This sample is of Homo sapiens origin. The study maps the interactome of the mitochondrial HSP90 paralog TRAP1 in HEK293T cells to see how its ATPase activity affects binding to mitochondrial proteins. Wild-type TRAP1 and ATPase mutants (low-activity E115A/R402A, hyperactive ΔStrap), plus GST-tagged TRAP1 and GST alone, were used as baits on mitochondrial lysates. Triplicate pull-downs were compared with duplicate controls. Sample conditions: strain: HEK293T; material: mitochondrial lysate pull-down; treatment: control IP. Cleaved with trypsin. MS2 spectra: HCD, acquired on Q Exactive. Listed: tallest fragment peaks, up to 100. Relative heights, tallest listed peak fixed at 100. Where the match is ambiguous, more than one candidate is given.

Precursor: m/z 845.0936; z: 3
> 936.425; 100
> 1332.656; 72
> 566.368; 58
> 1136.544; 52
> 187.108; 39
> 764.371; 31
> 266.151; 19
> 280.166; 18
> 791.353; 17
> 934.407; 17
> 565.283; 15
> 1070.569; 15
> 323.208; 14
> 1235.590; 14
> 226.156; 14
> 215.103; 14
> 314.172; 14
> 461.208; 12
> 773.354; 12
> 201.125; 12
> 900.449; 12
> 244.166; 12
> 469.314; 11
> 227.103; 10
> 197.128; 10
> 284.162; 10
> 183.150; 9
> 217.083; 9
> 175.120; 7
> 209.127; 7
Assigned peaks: 175.120 = y1 +R | 565.283 = y5 | 764.371 = y7 +QA | 936.425 = y9 +GD | 1136.544 = y11 +SL | 1235.590 = y12 +V | 1332.656 = y13 +P | 215.103 = b2 +DV | 314.172 = b3 +V | 461.208 = b4 +M(+15.99) | 791.353 = b7 +TQT | 773.354 = b7-H2O | 187.108 = a2 | 197.128 = internal-PV | 201.125 = internal-LS | 266.151 = internal-PVS-H2O | 284.162 = internal-PVS
Suggested sequence: DVVM(+15.99)TQTPLSLPVSLGDQASISCR
Confidence in the match: 0.90
Elemental formula: C106H181N29O38S2
Calculated mass: 2532.2564 Da
Bonds covered: 11 of 23
Neutral mass: 2532.259 Da
Stretches of unproven order: D1-V2, T5-T7, P8-L11, S14-L15, G16-D17, Q18-A19, S20-C23